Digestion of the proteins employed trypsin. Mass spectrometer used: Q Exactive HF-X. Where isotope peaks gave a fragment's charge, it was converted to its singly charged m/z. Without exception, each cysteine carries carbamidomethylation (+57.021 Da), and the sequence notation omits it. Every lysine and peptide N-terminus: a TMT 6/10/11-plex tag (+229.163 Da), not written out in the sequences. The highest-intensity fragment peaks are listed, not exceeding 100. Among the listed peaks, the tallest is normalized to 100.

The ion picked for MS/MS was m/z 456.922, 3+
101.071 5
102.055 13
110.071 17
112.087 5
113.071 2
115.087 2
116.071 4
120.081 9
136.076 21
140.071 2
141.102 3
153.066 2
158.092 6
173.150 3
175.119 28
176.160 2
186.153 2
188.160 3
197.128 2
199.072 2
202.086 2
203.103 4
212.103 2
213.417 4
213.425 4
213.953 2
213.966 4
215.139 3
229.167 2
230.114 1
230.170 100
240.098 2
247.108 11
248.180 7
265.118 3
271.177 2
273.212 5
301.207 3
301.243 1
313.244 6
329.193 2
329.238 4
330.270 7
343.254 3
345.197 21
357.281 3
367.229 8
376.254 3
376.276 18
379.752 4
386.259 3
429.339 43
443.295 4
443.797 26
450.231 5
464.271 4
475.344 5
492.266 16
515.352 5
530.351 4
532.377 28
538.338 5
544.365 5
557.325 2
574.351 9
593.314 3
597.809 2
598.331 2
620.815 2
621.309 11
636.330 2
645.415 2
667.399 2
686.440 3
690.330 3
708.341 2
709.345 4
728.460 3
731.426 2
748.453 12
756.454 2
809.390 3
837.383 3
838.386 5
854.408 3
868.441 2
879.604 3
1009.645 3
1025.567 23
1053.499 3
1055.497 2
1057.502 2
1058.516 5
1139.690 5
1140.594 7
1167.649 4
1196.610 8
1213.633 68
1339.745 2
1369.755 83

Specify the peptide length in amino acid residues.
Number of residues: 7.

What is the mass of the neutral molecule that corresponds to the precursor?
The expression (m/z − 1.00728) × 3 evaluates to 1367.744 Da.

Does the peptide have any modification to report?
Modifications to report: none.

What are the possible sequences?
{"DFESEKR": "99%"}

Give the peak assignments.
102.055 imm(E), 112.087 imm(R-NH3), 120.081 imm(F), 158.092 y1-NH3, 175.119 y1, 230.170 tag ion, 345.197 b1, 464.271 a2, 492.266 b2, 515.352 y2-NH3, 532.377 y2, 593.314 a3, 621.309 b3, 690.330 b4-H2O, 708.341 b4, 731.426 y4-NH3, 748.453 y4, 809.390 a5, 837.383 b5

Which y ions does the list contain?
y1, y2 and y4.

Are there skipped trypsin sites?
Number missed: 1, directly after K6.

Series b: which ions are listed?
b1, b2, b3, b4 and b5.

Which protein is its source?
Unconventional myosin-XVIIIa (MYO18A, Q92614), residues 1647 to 1653 (not unique: other genes encoding it, 1).